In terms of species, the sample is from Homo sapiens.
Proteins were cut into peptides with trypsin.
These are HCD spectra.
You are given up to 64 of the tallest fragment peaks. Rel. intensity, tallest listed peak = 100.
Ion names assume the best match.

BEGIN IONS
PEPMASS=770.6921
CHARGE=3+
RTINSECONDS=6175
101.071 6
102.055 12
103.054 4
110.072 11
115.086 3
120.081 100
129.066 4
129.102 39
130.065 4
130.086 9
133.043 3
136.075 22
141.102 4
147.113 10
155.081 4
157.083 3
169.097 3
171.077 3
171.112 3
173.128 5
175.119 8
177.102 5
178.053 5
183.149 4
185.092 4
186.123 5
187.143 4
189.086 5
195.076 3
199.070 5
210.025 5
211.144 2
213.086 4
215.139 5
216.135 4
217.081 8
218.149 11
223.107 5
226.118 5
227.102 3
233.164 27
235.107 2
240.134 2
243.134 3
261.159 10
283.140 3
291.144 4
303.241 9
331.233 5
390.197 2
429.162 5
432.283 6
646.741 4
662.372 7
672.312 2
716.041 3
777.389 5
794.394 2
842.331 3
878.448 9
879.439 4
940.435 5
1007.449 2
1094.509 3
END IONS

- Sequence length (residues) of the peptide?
  Its length is 20 residues.

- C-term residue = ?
  It is lysine (K).

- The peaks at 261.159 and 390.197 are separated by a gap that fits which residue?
  For a gap of 129.038, the match is glutamate (E), with residue mass 129.043.

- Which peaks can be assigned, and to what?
  120.08 -> immonium F, 129.10 -> y1-H2O, 233.16 -> a2, 136.08 -> immonium Y, 102.06 -> immonium E, 218.15 -> y2, 261.16 -> b2, 147.11 -> y1, 130.09 -> y1-NH3, 878.45 -> y8, 217.08 -> int ES, 662.37 -> y6, 432.28 -> y4, 777.39 -> y7, 940.44 -> b8, 199.07 -> int ES-H2O, 189.09 -> int ES-CO, 215.14 -> int TI, 331.23 -> y3, 186.12 -> int KG, 187.14 -> int TI-CO, 216.14 -> int SK, 1094.51 -> y10, 243.13 -> int LE, 390.20 -> b3

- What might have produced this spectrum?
  FLESKGYDFESETDTETIAK (prob. 0.99)